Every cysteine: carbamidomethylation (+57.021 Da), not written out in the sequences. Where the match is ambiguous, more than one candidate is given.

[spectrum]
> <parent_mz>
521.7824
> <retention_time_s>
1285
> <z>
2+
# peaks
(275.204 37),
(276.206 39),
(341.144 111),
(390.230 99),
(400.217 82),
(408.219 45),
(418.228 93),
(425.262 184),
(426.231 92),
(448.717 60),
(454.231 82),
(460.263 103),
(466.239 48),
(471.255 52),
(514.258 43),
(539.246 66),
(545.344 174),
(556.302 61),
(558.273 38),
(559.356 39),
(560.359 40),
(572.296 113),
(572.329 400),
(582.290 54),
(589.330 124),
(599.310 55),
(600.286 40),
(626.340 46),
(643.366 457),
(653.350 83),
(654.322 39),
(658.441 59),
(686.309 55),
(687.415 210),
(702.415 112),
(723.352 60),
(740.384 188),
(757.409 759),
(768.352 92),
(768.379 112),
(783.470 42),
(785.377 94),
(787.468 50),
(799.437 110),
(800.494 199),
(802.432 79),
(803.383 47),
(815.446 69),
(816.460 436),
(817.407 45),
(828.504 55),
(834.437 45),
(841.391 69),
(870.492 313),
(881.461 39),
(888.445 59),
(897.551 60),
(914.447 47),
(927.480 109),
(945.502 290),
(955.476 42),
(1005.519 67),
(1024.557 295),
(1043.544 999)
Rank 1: PENLQADKK
Probability: 99%
Alternatives: none in contention
Molecular formula: C44H75N13O16 | Calculated monoisotopic mass: 1041.5455 Da | From protein: Unconventional myosin-Ie (Myo1e, E9Q634) | Precursor neutral mass: 1041.550 Da | Peptide ends: one end was not made by the enzyme
Peak assignments: 275.20 y_2, 341.14 b_3, 390.23 y_3, 400.22 y_7-NH3 2+, 454.23 b_4, 572.30 y_5-NH3, 582.29 b_5, 589.33 y_5, 702.42 y_6, 768.35 b_7, 799.44 y_7-NH3, 816.46 y_7, 927.48 y_8-H2O, 945.50 y_8

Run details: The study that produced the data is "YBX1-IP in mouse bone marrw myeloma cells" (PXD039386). This one is from Mus musculus. Proteolysis: trypsin. Run on Q Exactive HF, fragmented with CID.